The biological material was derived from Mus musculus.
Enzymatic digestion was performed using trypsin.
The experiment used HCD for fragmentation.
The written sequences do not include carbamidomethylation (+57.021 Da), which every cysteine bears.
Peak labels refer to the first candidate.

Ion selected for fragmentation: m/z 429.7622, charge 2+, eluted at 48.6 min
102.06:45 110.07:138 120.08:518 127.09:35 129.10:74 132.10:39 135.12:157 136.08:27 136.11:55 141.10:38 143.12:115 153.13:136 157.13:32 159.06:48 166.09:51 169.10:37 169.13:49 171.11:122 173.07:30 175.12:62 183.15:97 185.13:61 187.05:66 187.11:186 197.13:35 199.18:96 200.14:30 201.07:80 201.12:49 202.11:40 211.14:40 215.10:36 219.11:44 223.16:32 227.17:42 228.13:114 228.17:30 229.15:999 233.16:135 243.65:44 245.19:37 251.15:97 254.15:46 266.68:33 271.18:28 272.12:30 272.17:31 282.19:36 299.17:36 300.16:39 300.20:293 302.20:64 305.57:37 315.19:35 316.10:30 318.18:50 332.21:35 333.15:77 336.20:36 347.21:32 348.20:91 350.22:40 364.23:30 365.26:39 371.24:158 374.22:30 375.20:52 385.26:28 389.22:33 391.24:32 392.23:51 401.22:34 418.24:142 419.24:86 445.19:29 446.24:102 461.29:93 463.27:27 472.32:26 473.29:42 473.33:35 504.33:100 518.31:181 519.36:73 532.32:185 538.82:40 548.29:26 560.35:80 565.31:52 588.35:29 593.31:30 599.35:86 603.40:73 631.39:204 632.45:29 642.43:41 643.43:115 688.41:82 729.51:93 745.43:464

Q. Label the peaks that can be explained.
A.
| m/z | ion |
|---|---|
| 153.13 | y1 |
| 300.20 | y2 |
| 371.24 | y3 |
| 518.31 | y4 |
| 631.39 | y5 |
| 688.41 | y6 |
| 745.43 | y7 |
| 171.11 | b2 |
| 228.13 | b3 |
| 135.12 | y1-H2O |
| 136.11 | y1-NH3 |
| 282.19 | y2-H2O |
| 143.12 | a2 |
| 200.14 | a3 |
| 318.18 | int. GIF |
| 375.20 | int. GGIF |
| 389.22 | int. GIFA |
| 120.08 | immonium F |

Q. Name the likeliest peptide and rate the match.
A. IGGIFAFK[Label:13C(6)], 99%

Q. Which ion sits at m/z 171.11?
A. Identity of m/z 171.11: b2 - the first 2 residues (IG), charge 1+.

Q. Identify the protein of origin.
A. Sterol carrier protein 2 (Scp2, P32020), residues 455 to 462.